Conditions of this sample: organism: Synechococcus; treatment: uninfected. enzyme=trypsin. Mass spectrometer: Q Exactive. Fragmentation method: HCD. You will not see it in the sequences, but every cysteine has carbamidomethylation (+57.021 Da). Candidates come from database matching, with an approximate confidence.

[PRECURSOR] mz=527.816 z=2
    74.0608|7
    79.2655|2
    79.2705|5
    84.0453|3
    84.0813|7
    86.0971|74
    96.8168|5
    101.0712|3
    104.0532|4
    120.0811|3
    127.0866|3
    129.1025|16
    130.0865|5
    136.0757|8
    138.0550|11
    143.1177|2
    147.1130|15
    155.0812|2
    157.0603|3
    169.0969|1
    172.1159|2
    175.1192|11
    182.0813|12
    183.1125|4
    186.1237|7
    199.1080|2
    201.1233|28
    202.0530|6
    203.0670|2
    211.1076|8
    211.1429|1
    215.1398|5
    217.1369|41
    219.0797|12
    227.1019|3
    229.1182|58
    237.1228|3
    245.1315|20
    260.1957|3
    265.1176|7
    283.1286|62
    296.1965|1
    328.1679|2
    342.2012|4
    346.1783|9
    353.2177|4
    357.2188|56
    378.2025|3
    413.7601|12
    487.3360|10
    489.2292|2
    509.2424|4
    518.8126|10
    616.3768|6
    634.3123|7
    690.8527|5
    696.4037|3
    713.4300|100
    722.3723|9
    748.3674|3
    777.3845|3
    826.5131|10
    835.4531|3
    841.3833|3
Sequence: EVIPEALKR
How sure: very high
Modifications: none
Formula: C47H83N13O14
Calculated monoisotopic mass: 1053.6182 Da
Matched intensity: 55%
Bond coverage: 5 of 8
Order not fixed by the main ion series: E1-V2, A6-K8
Ion assignments: 175.1192 is y(1) | 487.3360 is y(4) | 616.3768 is y(5) | 713.4300 is y(6) | 357.2188 is y(6)^2 | 826.5131 is y(7) | 413.7601 is y(7)^2 | 229.1182 is b(2) | 342.2012 is b(3) | 696.4037 is y(6)-17 | 211.1076 is b(2)-18 | 201.1233 is a(2) | 518.8126 is prec-18^2 | 199.1080 is int(PE-28) | 211.1429 is int(IP) | 227.1019 is int(PE) | 84.0453 is imm E-18 | 84.0813 is imm K-17 | 86.0971 is imm L/I